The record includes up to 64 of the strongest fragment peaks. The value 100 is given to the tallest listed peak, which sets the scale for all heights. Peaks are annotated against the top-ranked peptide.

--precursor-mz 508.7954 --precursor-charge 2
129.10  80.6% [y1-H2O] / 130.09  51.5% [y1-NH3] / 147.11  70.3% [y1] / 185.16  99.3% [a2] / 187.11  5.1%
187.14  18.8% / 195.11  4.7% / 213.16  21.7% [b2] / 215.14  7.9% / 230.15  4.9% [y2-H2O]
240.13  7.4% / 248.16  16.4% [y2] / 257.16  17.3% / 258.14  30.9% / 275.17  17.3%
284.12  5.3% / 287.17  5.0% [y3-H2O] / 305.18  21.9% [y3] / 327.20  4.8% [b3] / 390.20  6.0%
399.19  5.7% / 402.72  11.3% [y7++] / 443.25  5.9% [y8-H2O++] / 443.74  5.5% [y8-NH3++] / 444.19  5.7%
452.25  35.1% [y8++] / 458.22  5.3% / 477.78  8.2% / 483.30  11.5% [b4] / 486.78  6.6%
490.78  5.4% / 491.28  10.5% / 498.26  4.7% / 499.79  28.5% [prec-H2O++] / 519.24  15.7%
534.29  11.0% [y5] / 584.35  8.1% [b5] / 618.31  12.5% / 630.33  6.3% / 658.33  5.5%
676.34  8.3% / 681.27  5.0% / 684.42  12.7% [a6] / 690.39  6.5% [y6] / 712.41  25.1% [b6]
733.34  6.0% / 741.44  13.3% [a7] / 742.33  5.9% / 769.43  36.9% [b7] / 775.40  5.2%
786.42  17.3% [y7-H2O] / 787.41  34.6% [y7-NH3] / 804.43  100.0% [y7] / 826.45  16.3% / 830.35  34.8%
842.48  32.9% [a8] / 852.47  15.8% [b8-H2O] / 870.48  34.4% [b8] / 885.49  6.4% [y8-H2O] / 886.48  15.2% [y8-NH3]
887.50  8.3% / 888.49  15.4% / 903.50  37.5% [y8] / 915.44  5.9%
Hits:
* LVNRTQGTK 99%
Modifications: none; Theoretical neutral mass: 1015.5774 Da; Precursor error: -1.2 ppm; Explained intensity: 73%; Bond coverage: 8 of 8; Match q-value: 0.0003; Protein: Small ribosomal subunit protein eS1 (LOC113498677, A0A7E5W2S7); Location: 48-56; Species: Trichoplusia ni; Measured neutral mass: 1015.576 Da; Peptide ends: one end was not made by the enzyme

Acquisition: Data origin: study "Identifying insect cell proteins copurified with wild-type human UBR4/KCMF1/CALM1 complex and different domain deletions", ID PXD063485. Species sampled: Trichoplusia ni. Digestion of the proteins employed trypsin. MS/MS on Orbitrap Exploris 480, fragmentation by HCD.